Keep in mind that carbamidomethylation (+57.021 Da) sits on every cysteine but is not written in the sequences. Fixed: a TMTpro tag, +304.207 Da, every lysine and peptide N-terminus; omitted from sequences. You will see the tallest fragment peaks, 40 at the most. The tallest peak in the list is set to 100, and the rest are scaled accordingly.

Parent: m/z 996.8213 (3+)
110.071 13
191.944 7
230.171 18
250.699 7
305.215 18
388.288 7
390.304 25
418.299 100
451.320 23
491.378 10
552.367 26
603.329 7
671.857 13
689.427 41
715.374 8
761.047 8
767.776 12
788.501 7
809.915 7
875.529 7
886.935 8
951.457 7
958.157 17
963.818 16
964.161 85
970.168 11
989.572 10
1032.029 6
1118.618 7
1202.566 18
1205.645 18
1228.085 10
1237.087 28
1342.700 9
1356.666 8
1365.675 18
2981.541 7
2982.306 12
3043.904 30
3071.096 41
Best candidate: LPS(ph)EDSLSSASTSHSENSVHTK
Probability: 0.80
Could also be: LPSEDS(ph)LSSASTSHSENSVHTK 0.10
Precursor neutral mass: 2987.442 Da
Annotation (top candidate): 110.07 is Imm-H, 305.22 is intact tag, 390.30 is a1, 418.30 is b1, 451.32 is y1, 552.37 is y2, 603.33 is y8 2+, 671.86 is y9 2+, 689.43 is y3, 715.37 is y10 2+, 788.50 is y4, 875.53 is y5, 886.94 is b15-H3PO4 2+, 951.46 is b16-H3PO4 2+, 964.16 is precursor-H3PO4 3+, 989.57 is y6, 1032.03 is y17 2+, 1118.62 is y7, 1205.65 is y8, 1237.09 is y21-H3PO4 2+, 1342.70 is y9

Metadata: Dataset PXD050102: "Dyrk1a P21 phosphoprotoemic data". Sample organism: Mus musculus. Experimental condition: material: whole brain; time: postnatal day 21; extract: phosphopeptide immunoaffinity enrichment. The protease here was trypsin. Peptides were fragmented with HCD and the spectra were recorded on Orbitrap Fusion.